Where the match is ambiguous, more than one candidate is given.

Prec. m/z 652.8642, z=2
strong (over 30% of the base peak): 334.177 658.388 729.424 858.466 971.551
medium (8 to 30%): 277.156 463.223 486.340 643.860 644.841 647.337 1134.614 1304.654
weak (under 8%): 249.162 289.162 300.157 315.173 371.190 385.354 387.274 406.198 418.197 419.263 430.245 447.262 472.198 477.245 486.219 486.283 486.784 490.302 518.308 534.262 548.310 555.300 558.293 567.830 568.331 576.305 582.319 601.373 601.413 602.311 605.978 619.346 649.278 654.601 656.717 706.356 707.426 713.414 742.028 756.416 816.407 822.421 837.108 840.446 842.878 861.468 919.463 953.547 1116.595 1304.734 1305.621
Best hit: GLYLEAGDVVLR (confident)
Modifications: none; Elemental formula: C59H97N15O18; Calculated monoisotopic mass: 1303.7136 Da; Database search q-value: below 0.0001; Measured neutral mass: 1303.714 Da; Order not shown by the fragments: G1-L2, V10-R12
Identified fragments: int. LY-CO = 249.162, int. LY = 277.156, b3 = 334.177, int. LEAG = 371.190, y3 = 387.274, int. YLE = 406.198, a4 = 419.263, b4 = 447.262, y9^2 = 486.283, y4 = 486.340, a5 = 548.310, b5-H2O = 558.293, b5 = 576.305, y5 = 601.373, a6 = 619.346, p-H2O^2 = 643.860, b6 = 647.337, y6 = 658.388, y7 = 729.424, y8-H2O = 840.446, y8 = 858.466, y9-H2O = 953.547, y9 = 971.551, y10-H2O = 1116.595, y10 = 1134.614

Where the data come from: The specimen is from Bos taurus. The study examines the gut microbiome of a herd of rewilded cattle foraging on forest plants, grasses and seaweeds, using metagenomics, metaproteomics and plant DNA sequencing. Faecal samples from one collection period were analysed by metaproteomics to see which forages are digested and how microbial functions look. Conditions of this sample: material: feces; setting: rewilded free-ranging herd, forest and coastal foraging; extract: microbial cell protein, in-gel tryptic digest. Protease for the digest: trypsin. The experiment used timsTOF Pro as its mass spectrometer.